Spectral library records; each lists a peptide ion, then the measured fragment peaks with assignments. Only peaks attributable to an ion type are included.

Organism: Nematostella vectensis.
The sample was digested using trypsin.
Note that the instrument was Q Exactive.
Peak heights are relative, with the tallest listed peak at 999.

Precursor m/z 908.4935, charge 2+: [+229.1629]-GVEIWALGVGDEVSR
102.055 70 imm. E
112.087 97 imm. R-NH3
158.092 101 y1-NH3+
175.118 496 y1+
230.169 999 intact tag
245.124 139 y2-NH3+
259.196 53 a1+
262.150 74 y2+
287.190 276 b1+
302.097 55 internal GDE
358.264 303 a2+
361.218 189 y3+
386.259 310 b2+
487.306 175 a3+
490.261 708 y4+
515.301 927 b3+
600.390 154 a4+
628.384 600 b4+
662.308 100 y6+
761.376 60 y7+
786.467 97 a5+
801.369 56 y8-NH3+
814.463 368 b5+
818.396 319 y8+
885.500 550 b6+
899.486 215 precursor-H2O++
931.482 200 y9+
998.583 312 b7+
1002.518 347 y10+
1055.605 233 b8+
1154.673 126 b9+
1188.597 526 y11+
1301.681 316 y12+
1326.722 149 b11+
1430.725 258 y13+
1455.767 70 b12+
1529.786 58 y14+
Chance of being right: 99%

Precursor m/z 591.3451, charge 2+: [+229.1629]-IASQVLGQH
101.071 80 imm. Q
110.071 559 imm. H
156.076 999 y1+
171.113 22 internal LG
186.086 17 internal GQ
230.169 246 intact tag
266.124 42 y2-H2O+
267.108 112 y2-NH3+
284.134 16 y2+
287.134 16 internal ASQ
315.258 64 a1+
324.129 70 y3-NH3+
341.156 79 y3+
343.253 111 b1+
386.202 15 internal ASQV
414.290 99 b2+
437.213 21 y4-NH3+
454.239 49 y4+
473.327 17 a3+
483.311 22 b3-H2O+
501.322 101 b3+
601.385 78 a4+
611.369 63 b4-H2O+
629.380 481 b4+
700.454 73 a5+
728.448 428 b5+
813.536 16 a6+
841.532 150 b6+
898.553 142 b7+
998.614 25 a8+
1026.612 62 b8+
Chance of being right: 99%

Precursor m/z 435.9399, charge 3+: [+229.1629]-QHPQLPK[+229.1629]
101.071 15 imm. Q
110.071 169 imm. H
198.123 95 internal PQ-CO
214.154 27 internal QL-CO
226.118 460 internal PQ
230.169 194 intact tag
242.149 11 internal QL
330.232 80 a1+
339.201 51 internal PQL
358.227 359 b1+
376.274 232 y1+
467.291 302 a2+
473.327 999 y2+
495.286 631 b2+
568.400 11 y3-H2O+
586.410 130 y3+
592.338 43 b3+
692.401 233 a4+
696.457 15 y4-H2O+
697.442 50 y4-NH3+
714.471 20 y4+
720.396 299 b4+
794.495 25 y5-NH3+
805.486 26 a5+
811.521 26 y5+
833.480 14 b5+
Chance of being right: 99%

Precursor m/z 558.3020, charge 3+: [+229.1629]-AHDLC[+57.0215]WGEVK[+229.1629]
102.055 16 imm. E
110.071 47 imm. H
133.043 241 imm. C(cam)
159.091 496 imm. W
187.071 18 internal GE
230.169 159 intact tag
244.107 21 internal WG
253.092 13 internal HD
273.211 19 a1+
301.206 65 b1+
319.121 65 internal C[+57.0215]W-CO
347.116 21 internal C[+57.0215]W
373.149 21 internal WGE
376.274 370 y1+
404.137 14 internal C[+57.0215]WG
410.270 86 a2+
438.265 245 b2+
475.342 270 y2+
553.291 999 b3+
586.374 29 y3-H2O+
604.385 112 y3+
638.380 190 a4+
643.395 27 y4-H2O+
661.406 417 y4+
666.374 330 b4+
798.410 178 a5+
826.405 185 b5+
847.484 119 y5+
1007.514 25 y6+
1069.500 16 b7+
Chance of being right: 99%

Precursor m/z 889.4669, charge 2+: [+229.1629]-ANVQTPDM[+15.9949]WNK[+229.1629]
230.169 999 intact tag
273.211 167 a1+
301.206 230 b1+
376.274 297 y1+
387.254 70 a2+
415.249 342 b2+
486.322 260 a3+
490.317 182 y2+
514.317 277 b3+
614.379 55 a4+
642.374 472 b4+
676.395 118 y3+
715.428 94 a5+
743.422 367 b5+
823.427 45 y4+
874.460 44 y5-CH4SO+
927.504 58 a7+
955.501 242 b7+
971.511 492 y6-CH4SO+
1035.507 107 y6+
1038.536 52 b8-CH4SO+
1072.559 177 y7-CH4SO+
1200.618 98 y8-CH4SO+
1299.684 46 y9-CH4SO+
1413.728 66 y10-CH4SO+
Chance of being right: 99%